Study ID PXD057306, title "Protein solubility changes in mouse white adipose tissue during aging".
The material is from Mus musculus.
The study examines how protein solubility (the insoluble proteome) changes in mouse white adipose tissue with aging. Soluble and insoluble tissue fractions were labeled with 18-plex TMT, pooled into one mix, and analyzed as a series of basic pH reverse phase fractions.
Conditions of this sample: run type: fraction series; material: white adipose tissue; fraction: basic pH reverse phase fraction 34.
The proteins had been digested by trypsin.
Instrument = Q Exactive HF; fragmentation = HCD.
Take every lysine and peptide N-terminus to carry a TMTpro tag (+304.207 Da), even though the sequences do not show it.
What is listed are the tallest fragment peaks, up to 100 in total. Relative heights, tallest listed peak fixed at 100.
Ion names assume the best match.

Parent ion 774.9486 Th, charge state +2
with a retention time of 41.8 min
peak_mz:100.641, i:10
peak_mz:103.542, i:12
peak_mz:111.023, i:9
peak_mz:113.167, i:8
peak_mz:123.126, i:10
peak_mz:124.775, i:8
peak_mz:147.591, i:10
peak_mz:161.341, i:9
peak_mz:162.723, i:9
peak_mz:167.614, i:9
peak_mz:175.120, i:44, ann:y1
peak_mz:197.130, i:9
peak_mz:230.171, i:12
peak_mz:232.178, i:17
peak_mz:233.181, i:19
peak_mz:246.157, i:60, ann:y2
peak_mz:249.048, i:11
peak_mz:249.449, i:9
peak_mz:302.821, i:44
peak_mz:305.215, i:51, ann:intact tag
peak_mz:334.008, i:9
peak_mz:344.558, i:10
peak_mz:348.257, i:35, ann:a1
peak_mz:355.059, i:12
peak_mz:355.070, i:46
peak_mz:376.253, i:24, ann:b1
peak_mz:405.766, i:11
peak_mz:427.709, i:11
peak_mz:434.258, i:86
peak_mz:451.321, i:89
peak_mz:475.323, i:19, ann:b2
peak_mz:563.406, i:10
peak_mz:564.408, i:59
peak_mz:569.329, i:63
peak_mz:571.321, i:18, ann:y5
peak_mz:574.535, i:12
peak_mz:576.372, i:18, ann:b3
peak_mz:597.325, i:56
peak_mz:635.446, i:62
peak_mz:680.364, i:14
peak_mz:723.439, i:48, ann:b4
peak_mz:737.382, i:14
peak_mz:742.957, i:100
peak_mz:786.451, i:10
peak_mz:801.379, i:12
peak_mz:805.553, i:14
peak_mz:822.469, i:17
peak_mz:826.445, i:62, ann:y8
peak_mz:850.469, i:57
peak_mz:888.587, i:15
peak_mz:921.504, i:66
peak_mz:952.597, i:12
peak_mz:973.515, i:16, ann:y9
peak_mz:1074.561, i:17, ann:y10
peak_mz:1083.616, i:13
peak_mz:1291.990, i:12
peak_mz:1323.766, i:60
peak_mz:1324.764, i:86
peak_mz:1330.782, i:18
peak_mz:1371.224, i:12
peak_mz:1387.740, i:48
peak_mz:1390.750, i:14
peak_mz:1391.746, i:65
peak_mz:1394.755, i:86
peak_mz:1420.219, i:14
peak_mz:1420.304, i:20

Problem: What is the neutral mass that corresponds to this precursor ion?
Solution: M = (m/z − 1.00728) × 2 = 1547.883 Da.

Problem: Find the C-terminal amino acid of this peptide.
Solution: Arginine, i.e. R.

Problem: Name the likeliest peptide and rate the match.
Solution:
- AVTFPASPVEAR - high

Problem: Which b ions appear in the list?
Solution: b1, b2, b3 and b4.

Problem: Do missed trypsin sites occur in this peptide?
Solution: Zero.

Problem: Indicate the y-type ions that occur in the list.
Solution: y1, y2, y5, y8, y9 and y10.